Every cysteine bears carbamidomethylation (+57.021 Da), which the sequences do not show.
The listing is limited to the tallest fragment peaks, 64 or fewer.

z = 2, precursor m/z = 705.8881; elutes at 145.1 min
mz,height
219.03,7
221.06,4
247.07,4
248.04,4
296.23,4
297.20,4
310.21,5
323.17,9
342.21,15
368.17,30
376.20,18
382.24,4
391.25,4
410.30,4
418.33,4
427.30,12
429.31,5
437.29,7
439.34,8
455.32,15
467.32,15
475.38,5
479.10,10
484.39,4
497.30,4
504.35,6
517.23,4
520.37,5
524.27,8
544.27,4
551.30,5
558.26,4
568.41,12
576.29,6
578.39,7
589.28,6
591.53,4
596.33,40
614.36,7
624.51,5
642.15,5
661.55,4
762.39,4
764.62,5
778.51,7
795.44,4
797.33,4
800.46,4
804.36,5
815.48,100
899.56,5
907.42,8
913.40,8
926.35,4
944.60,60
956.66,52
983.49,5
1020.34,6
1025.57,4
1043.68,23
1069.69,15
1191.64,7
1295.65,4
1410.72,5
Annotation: 391.25 = y3, 504.35 = y4, 815.48 = y7, 944.60 = y8, 1043.68 = y9, 221.06 = b2, 368.17 = b3, 467.32 = b4, 596.33 = b5, 907.42 = b8, 1025.57 = y9-H2O, 578.39 = b5-H2O, 439.34 = a4, 568.41 = a5
Best hit: GYFVEPTIIE[Methyl]TK - strong, 90%
Mods: methylation on E10; Theoretical neutral mass: 1409.7442 Da; Mass error: +12.3 ppm; Share of listed intensity explained: 48%; Neutral mass: 1409.762 Da

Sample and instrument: Derived from Leishmania donovani. Experimental condition: strain: HU3; material: promastigote cells; time: mid-logarithmic growth phase; medium: RPMI with 10% fetal bovine serum and hemin. For digestion, trypsin was used. MS instrument: LTQ Orbitrap Velos. Expect fragment mass errors of up to 0.5 m/z.